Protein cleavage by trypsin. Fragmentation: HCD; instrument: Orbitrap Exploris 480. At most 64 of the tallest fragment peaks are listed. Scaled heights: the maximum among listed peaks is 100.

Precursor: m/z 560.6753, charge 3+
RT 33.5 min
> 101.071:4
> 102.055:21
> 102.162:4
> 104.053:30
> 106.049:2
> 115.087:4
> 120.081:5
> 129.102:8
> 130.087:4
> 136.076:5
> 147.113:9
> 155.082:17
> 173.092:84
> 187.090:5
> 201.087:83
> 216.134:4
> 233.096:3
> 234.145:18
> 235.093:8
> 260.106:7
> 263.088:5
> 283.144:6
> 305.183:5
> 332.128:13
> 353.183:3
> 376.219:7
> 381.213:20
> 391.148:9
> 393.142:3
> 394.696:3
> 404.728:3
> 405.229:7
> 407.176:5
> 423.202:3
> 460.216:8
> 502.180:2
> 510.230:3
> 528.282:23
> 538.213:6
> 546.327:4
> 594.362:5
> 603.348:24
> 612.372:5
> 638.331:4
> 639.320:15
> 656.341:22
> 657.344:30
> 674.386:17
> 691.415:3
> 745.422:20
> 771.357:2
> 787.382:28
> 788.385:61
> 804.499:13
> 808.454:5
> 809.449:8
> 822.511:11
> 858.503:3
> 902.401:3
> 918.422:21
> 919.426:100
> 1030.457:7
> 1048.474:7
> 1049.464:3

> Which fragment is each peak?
[(147.113, "y1"), (305.183, "y3"), (376.219, "y4"), (546.327, "y6"), (603.348, "y7"), (674.386, "y8"), (745.422, "y9"), (858.503, "y10"), (612.372, "b5"), (822.511, "b7"), (129.102, "y1-H2O"), (130.087, "y1-NH3"), (353.183, "b3-H2O"), (594.362, "b5-H2O"), (691.415, "b6-H2O"), (804.499, "b7-H2O"), (102.055, "a1"), (101.071, "Imm-Q")]

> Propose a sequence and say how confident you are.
{"EQLKIPLIAAGGIATGK": "99%"}

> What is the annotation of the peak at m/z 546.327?
Ion y6 is the peak at m/z 546.327: the last 6 residues (GIATGK), charge 1+.

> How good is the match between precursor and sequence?
The theoretical m/z is 560.6733, which gives an error of +3.5 ppm.

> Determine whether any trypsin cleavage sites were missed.
The sequence shows 1: after K4.

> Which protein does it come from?
2-nitropropane dioxygenase NPD (Celly_0217, F0RGM7, Cellulophaga lytica), residues 161 to 177.